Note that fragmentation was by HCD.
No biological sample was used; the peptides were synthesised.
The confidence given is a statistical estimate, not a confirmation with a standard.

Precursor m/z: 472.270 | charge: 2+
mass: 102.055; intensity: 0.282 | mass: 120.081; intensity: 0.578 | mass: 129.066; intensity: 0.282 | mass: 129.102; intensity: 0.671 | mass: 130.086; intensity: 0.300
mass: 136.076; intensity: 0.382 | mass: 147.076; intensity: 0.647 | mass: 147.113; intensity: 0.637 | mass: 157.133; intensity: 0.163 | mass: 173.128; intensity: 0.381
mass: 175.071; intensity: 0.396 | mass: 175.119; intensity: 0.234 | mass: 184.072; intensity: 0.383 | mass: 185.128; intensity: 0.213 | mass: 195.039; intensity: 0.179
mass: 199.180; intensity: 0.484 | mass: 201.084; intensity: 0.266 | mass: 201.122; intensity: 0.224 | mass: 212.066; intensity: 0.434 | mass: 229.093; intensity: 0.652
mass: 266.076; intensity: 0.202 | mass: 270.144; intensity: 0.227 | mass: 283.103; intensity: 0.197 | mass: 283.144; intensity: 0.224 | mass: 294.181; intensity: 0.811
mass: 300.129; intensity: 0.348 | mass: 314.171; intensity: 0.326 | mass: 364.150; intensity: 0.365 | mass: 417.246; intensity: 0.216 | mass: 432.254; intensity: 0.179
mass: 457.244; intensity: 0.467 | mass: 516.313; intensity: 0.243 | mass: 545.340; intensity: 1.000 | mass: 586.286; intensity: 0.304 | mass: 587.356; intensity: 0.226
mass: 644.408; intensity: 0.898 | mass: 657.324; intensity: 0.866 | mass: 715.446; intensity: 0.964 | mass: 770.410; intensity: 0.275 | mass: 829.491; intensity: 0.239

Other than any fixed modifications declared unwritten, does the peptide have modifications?
No.

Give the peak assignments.
y1: 147.113
y3: 432.254
y4: 545.340
y5: 644.408
y6: 715.446
y7: 829.491
b2: 229.093
b3: 300.129
y1-18: 129.102
y1-17: 130.086
b2-17: 212.066
b3-17: 283.103
Imm-E: 102.055

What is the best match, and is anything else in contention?
1) NNAVLREK (prob. 0.99)

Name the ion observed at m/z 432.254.
The peak at m/z 432.254 is the ion y3, which here means the last 3 residues (REK), charge 1+.

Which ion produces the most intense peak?
Identity of m/z 545.340: y4 - the last 4 residues (LREK), charge 1+.

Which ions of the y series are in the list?
y1, y3, y4, y5, y6 and y7.

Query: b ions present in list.
b2 and b3.